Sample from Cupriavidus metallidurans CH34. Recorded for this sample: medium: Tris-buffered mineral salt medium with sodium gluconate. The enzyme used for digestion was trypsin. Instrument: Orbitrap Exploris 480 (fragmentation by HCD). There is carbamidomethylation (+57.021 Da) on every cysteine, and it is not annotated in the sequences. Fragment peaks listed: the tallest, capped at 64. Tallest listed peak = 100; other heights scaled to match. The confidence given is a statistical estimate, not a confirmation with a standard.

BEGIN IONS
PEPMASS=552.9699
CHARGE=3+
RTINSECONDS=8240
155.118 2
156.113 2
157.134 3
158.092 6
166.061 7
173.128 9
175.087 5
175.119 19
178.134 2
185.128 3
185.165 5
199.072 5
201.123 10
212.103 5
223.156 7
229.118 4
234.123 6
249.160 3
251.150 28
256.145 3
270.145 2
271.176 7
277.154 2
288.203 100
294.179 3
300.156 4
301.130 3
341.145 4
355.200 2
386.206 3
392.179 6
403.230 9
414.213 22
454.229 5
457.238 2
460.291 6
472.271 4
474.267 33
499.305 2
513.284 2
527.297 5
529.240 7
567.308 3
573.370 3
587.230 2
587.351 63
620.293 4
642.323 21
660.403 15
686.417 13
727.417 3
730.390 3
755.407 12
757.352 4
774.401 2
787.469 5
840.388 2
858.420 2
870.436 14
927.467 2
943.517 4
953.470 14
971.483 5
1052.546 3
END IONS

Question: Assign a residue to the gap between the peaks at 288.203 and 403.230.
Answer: Measured gap 115.027 versus residue mass 115.027: a match to aspartate (D).

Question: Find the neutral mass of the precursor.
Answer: 1655.888 Da, found by subtracting 1.00728 from the m/z and multiplying the difference by 3.

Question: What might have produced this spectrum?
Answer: LHYLDLDTVIADLR (firm)

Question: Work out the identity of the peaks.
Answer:
157.134: int(IA-CO)
158.092: y1-NH3
173.128: int(TV-CO)
175.119: y1
185.128: int(IA)
201.123: int(TV)
223.156: a2
229.118: int(LD)
249.160: int(YL-CO)
251.150: b2
271.176: y2-NH3
277.154: int(YL)
288.203: y2
294.179: y5²⁺
300.156: int(IAD)
301.130: int(HY)
386.206: y3-NH3
392.179: int(YLD)
403.230: y3
414.213: b3
457.238: y4-NH3
474.267: y4
499.305: a4
527.297: b4
529.240: int(HYLD)
587.351: y5
642.323: b5
686.417: y6
727.417: a6
755.407: b6
787.469: y7
870.436: b7
953.470: b8-H2O
971.483: b8
1052.546: b9-H2O

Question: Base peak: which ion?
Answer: The signal at m/z 288.203 corresponds to y2, namely the last 2 residues (LR), charge 1+.

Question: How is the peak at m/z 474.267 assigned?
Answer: mz=474.267; ion=y4; description=the last 4 residues (ADLR), charge 1+